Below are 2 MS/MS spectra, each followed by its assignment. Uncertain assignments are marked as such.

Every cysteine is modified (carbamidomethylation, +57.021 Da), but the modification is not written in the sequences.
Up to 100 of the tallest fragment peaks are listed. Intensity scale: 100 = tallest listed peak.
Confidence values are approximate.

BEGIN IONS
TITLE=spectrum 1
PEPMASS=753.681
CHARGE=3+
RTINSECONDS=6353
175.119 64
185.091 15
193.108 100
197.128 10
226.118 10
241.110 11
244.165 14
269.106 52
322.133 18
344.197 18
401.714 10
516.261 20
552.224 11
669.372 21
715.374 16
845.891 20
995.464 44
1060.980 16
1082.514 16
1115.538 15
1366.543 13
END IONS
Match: HMNVTHSRMQICDQCGKR selected as M+1
Confidence: 25%
Not ruled out: HMNQGDAGSLAPSLAGQSMTER selected as M+1, 25%
Different peptides fit this precursor.
Peak identities under the best match: 175.12 -> y1, 241.11 -> a2, 269.11 -> b2, 995.46 -> y16(2+), 1060.98 -> y17(2+)

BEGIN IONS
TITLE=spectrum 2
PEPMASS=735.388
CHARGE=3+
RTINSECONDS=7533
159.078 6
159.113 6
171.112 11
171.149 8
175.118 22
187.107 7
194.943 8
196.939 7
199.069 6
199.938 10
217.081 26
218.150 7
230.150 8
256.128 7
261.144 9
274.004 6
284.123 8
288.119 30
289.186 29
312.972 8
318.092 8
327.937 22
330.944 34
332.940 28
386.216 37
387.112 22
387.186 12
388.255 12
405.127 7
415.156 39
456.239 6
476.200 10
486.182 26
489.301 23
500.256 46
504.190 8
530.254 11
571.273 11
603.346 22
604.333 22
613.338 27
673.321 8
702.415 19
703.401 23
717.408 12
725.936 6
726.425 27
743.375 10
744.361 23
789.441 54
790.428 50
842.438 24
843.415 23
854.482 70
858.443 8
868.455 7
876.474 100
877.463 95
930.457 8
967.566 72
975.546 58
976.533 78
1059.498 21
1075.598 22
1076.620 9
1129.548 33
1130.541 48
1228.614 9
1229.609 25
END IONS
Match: TKEQAN[+0.9840]AVSEAVVSSVNTVAAK
Confidence: 70%
Not ruled out: TKEQ[+0.9840]ANAVSEAVVSSVNTVAAK, 25%
These differ only in where the modification sits.
Peak identities under the best match: 218.15 -> y2, 230.15 -> b2, 288.12 -> int. SEA, 289.19 -> y3, 386.22 -> y8-18(2+), 387.19 -> int. AVSE, 388.26 -> y4, 489.30 -> y5, 530.25 -> b10(2+), 603.35 -> y6, 673.32 -> b6, 702.42 -> y7, 744.36 -> b7, 789.44 -> y8, 843.42 -> b8, 858.44 -> b17(2+), 876.47 -> y9, 930.46 -> b9, 975.55 -> y10, 1059.50 -> b10, 1130.54 -> b11, 1229.61 -> b12

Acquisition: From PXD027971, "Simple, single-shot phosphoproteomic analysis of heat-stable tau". Species listed for the study: Macaca mulatta and Rattus norvegicus. Sample conditions: material: dorsolateral prefrontal cortex; time: 28.6 years of age; age group: aged; extract: heat-stable fraction, total lysate (unenriched). Digestion: trypsin. The instrument was Q Exactive.